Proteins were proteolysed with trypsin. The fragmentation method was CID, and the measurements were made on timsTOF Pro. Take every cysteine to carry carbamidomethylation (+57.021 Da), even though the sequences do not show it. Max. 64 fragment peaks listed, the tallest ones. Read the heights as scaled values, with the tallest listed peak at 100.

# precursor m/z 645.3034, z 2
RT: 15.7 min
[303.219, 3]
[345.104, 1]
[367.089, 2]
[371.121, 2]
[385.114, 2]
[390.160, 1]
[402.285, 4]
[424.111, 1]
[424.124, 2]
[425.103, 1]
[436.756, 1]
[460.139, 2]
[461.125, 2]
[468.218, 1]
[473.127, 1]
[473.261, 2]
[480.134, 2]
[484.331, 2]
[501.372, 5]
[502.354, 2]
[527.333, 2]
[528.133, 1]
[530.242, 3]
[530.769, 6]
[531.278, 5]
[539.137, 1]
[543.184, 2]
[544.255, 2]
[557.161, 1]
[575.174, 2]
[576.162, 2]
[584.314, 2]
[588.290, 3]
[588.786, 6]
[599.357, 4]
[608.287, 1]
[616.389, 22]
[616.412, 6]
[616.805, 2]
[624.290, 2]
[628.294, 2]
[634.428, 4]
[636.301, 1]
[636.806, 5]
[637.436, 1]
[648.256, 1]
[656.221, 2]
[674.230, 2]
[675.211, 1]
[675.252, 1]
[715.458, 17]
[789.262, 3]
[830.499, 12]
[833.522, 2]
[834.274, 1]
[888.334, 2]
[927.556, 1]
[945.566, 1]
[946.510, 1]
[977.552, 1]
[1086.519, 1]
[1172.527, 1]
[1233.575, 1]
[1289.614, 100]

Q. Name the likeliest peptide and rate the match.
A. GGDDDDVDVVKR
Estimated confidence: 99%

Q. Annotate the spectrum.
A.
y2 303.219
b4 345.104
y3 402.285
b5 460.139
internal DDDD 461.125
y8^2+ 473.261
y4-NH3 484.331
y9^2+ 530.769
b6-H2O 557.161
b6 575.174
y10^2+ 588.290
y5-NH3 599.357
y11-NH3^2+ 608.287
y5 616.389
y11^2+ 616.805
precursor-H2O^2+ 636.301
precursor-NH3^2+ 636.806
b7-H2O 656.221
b7 674.230
y6 715.458
b8 789.262
y7 830.499
b9 888.334
precursor 1289.614

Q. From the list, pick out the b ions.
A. b4, b5, b6, b7, b8 and b9.